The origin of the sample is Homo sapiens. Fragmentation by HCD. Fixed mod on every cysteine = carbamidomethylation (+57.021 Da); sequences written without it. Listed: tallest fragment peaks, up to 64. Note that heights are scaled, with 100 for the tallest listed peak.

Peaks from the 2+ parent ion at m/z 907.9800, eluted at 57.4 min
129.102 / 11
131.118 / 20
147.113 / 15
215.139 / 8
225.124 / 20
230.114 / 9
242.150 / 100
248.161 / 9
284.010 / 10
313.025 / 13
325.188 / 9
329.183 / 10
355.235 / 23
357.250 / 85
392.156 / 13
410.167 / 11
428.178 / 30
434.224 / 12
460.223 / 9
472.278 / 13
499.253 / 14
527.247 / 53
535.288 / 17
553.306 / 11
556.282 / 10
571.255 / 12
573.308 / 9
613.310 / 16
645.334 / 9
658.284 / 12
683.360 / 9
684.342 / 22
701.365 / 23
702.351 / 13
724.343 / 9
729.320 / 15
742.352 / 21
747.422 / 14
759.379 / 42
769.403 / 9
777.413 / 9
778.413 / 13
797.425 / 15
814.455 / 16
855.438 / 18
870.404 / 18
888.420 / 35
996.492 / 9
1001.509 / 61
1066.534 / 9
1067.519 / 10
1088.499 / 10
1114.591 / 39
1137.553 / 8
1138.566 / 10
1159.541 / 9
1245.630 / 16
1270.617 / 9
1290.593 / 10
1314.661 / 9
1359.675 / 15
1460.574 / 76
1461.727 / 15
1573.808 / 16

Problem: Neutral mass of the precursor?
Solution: 1813.945 Da = 2 × (m/z − 1.00728).

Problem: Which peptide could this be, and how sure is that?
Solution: LQLTNMIIEGGHFTLGA (very strong, 99%)

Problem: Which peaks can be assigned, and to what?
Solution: 242.150 b2; 1001.509 y10; 759.379 y8; 1114.591 y11; 888.420 y9; 355.235 b3; 701.365 b6; 684.342 b6-NH3; 225.124 b2-NH3; 870.404 y9-H2O; 1573.808 y15; 1245.630 y12; 814.455 b7; 1359.675 y13; 797.425 b7-NH3; 702.351 y7; 329.183 internal-LTN; 460.223 internal-LTNM; 683.360 b6-H2O; 645.334 y6; 769.403 b14-H2O++; 215.139 internal-LT

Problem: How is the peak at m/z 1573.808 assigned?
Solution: m/z 1573.808 is due to y15, that is, the last 15 residues (LTNMIIEGGHFTLGA), charge 1+.